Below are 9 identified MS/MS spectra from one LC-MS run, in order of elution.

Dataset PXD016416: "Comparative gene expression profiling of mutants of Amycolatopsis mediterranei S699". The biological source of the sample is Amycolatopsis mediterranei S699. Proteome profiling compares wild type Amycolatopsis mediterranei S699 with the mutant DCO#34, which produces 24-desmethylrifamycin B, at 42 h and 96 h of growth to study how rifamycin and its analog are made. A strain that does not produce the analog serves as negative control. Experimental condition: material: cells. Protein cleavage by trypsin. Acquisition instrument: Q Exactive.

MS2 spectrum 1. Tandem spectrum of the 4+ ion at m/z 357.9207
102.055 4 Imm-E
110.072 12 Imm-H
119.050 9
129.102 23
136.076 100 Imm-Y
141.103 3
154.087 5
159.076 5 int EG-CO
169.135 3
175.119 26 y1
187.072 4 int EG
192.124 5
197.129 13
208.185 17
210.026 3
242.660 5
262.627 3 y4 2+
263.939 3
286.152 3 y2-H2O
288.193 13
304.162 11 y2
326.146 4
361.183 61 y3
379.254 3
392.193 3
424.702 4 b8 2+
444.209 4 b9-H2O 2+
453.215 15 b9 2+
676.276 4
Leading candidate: TKHSHAEGGYGER (prob. 0.90)
Bond coverage: 5 of 12
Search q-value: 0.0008

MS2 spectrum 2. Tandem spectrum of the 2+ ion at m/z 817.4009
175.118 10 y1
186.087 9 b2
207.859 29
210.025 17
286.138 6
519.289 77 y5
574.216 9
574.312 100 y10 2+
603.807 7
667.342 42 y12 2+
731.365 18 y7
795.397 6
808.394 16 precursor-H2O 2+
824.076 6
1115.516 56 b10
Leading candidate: GQDADFRLPDTGVSR (prob. 0.90)
Bond coverage: 6 of 14
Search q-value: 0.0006

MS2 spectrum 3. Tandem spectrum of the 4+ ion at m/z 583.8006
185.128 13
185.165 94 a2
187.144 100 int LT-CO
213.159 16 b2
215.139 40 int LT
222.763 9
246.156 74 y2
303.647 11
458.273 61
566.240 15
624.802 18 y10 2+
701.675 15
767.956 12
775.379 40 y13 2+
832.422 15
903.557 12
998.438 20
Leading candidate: LVQDDVLTSIHIEEHEIDAR (prob. 0.90)
Bond coverage: 4 of 19
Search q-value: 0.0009

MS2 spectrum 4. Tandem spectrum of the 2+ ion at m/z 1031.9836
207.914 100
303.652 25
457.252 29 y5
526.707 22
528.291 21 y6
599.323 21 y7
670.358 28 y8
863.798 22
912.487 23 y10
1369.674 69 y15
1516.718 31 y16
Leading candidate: TEGTASFGDGLDELAAAGPAGR (prob. 0.90)
Bond coverage: 7 of 21
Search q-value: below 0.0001

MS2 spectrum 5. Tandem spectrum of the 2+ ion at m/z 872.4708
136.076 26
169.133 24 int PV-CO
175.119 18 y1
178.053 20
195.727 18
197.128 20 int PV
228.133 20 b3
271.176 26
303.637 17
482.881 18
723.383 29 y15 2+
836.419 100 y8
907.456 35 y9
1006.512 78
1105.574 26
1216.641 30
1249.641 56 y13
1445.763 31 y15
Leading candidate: GLGAPVGSVVAGSAAFVER (prob. 0.90)
Bond coverage: 6 of 18
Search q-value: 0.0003

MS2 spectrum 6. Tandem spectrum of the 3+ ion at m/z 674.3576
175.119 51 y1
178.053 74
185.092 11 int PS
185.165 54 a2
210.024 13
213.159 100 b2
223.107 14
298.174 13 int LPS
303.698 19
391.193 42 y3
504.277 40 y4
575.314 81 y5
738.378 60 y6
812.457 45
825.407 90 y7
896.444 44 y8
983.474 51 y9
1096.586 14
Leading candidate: LVLPSIASGEASASYALSER (prob. 0.90)
Bond coverage: 9 of 19
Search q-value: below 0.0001

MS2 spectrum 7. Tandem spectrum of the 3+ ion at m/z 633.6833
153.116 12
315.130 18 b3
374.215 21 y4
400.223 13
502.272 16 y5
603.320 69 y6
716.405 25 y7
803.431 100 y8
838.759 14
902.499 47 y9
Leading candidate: ADQLAAVASGLVSLTQGAAR (prob. 0.90)
Bond coverage: 7 of 19
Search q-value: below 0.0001

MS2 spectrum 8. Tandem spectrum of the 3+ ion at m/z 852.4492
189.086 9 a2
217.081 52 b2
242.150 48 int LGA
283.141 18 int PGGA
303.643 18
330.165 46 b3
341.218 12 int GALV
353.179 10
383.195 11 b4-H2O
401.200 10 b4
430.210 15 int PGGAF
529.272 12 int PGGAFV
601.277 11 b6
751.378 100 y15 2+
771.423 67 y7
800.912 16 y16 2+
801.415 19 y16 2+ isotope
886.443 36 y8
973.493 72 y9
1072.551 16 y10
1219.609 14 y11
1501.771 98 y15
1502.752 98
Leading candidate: SELAAELGALVPGGAFVSDGFGVVHR (prob. 0.90)
Bond coverage: 11 of 25
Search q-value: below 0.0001

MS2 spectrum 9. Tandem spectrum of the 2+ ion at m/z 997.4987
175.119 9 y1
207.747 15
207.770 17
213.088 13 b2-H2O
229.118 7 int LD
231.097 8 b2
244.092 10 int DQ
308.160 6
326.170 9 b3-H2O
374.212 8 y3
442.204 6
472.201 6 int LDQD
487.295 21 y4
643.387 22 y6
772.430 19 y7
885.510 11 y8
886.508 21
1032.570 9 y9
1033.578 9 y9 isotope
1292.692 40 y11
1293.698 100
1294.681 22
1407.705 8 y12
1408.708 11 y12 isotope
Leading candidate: ETLDQDPYFLEGVIAQR (prob. 0.99)
Bond coverage: 10 of 16
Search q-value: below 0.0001